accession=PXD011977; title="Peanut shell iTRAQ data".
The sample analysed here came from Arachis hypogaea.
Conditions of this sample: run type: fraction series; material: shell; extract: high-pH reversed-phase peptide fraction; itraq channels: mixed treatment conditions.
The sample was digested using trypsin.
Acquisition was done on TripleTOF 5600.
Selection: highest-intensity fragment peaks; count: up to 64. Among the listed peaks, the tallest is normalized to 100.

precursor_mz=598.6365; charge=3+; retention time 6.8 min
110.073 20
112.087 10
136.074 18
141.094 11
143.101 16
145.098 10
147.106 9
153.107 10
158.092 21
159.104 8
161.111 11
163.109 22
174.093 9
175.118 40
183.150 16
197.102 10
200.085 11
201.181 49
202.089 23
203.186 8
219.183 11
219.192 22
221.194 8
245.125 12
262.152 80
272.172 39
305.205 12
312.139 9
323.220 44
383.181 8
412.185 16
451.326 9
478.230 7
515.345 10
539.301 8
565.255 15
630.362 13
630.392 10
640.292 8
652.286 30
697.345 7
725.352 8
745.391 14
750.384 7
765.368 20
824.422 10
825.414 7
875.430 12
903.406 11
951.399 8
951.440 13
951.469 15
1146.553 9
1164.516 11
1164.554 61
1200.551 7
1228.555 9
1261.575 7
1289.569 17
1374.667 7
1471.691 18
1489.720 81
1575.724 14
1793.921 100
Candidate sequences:
#1 (itraq8)-PIDGRGEISSSESR - confident
Chemical formula: C66[13C]7H124N23[15N]O28; Calculated monoisotopic mass: 1792.9222 Da; Matched intensity: 40%; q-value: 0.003; Measured neutral mass: 1792.888 Da
Annotation:
110.073 20 unassigned
112.087 10 imm R-17
136.074 18 unassigned
141.094 11 unassigned
143.101 16 unassigned
145.098 10 unassigned
147.106 9 unassigned
153.107 10 unassigned
158.092 21 y1-17
159.104 8 unassigned
161.111 11 unassigned
163.109 22 unassigned
174.093 9 unassigned
175.118 40 y1
183.150 16 unassigned
197.102 10 unassigned
200.085 11 unassigned
201.181 49 unassigned
202.089 23 unassigned
203.186 8 unassigned
219.183 11 unassigned
219.192 22 unassigned
221.194 8 unassigned
245.125 12 y2-17
262.152 80 y2
272.172 39 unassigned
305.205 12 unassigned
312.139 9 unassigned
323.220 44 unassigned
383.181 8 y7^2+
412.185 16 unassigned
451.326 9 unassigned
478.230 7 y4
515.345 10 b2
539.301 8 unassigned
565.255 15 y5
630.362 13 b3
630.392 10 unassigned
640.292 8 y12^2+
652.286 30 y6
697.345 7 unassigned
725.352 8 unassigned
745.391 14 unassigned
750.384 7 unassigned
765.368 20 y7
824.422 10 unassigned
825.414 7 unassigned
875.430 12 unassigned
903.406 11 unassigned
951.399 8 unassigned
951.440 13 y9
951.469 15 unassigned
1146.553 9 y11-18
1164.516 11 unassigned
1164.554 61 y11
1200.551 7 unassigned
1228.555 9 unassigned
1261.575 7 y12-18
1289.569 17 unassigned
1374.667 7 y13-18
1471.691 18 unassigned
1489.720 81 unassigned
1575.724 14 unassigned
1793.921 100 parent